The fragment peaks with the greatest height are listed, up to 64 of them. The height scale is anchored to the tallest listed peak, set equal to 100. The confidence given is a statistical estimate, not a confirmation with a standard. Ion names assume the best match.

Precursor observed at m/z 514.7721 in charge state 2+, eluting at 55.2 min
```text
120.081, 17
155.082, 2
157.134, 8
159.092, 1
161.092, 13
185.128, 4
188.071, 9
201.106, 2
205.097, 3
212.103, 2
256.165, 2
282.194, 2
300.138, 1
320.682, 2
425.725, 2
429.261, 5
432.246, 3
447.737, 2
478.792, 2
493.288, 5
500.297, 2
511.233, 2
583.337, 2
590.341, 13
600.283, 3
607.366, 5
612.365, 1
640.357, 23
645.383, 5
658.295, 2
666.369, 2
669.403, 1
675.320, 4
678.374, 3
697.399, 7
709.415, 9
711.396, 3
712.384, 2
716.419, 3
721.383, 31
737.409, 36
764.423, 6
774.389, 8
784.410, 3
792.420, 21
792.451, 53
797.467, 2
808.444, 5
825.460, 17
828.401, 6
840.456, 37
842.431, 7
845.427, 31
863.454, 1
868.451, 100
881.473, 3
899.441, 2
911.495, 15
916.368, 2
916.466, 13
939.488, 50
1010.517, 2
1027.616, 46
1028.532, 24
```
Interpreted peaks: 161.092 -> y_2 +AA, 590.341 -> b_5, 737.409 -> b_6 +F, 868.451 -> b_7 +M, 939.488 -> b_8 +A, 425.725 -> b_7-H2O 2+, 709.415 -> a_6, 840.456 -> a_7, 911.495 -> a_8, 1028.532 -> precursor, 120.081 -> imm. F
Candidate: KPHINFMAA
Confidence: moderate
Neutral mass: 1027.530 Da

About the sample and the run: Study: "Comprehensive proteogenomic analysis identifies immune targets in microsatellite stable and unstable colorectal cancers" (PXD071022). The sample is from Homo sapiens. Experimental condition: material: primary tumor tissue (colon); clinical group: colorectal adenocarcinoma; extract: HLA class I peptides (W6/32 immunoprecipitation). The workflow contained no protease digestion step. Measured on Orbitrap Ascend.